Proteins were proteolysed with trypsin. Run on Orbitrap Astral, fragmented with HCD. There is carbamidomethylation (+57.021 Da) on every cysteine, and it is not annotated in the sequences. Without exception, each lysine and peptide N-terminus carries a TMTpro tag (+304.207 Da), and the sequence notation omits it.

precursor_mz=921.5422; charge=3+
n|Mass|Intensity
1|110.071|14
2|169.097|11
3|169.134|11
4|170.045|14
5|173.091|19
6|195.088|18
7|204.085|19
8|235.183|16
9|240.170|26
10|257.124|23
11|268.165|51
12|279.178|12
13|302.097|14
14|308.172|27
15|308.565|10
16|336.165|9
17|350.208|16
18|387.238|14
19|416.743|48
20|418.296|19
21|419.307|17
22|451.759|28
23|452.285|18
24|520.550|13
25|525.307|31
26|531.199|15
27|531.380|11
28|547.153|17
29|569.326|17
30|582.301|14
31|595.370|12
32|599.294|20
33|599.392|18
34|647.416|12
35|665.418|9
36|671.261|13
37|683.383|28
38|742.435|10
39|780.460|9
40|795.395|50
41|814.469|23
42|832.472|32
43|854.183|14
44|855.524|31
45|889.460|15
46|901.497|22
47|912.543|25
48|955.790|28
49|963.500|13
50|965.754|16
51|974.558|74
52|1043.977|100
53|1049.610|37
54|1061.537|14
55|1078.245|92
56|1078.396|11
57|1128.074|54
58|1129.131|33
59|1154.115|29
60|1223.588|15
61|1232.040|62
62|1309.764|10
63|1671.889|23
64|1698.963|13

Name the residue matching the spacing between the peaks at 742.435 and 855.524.
That is a gap of 113.089, so it matches leucine or isoleucine (L/I) (residue mass 113.084).

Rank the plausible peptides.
{"LLDGEAALPAVVFLHGLFGSK": "99%"}

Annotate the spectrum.
974.56 [b7], 268.17 [PAV internal], 1049.61 [y7], 832.47 [b5], 525.31 [y7++], 855.52 [y5], 308.17 [LHG internal], 912.54 [y6], 814.47 [b5-H2O], 418.30 [b1], 302.10 [DGE internal], 110.07 [immonium H], 595.37 [y3], 531.38 [b2], 742.44 [y4], 1309.76 [y9]

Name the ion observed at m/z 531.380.
At m/z 531.380 the ion is b2, which denotes the first 2 residues (LL), charge 1+.

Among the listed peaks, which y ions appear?
y3, y4, y5, y6, y7 and y9.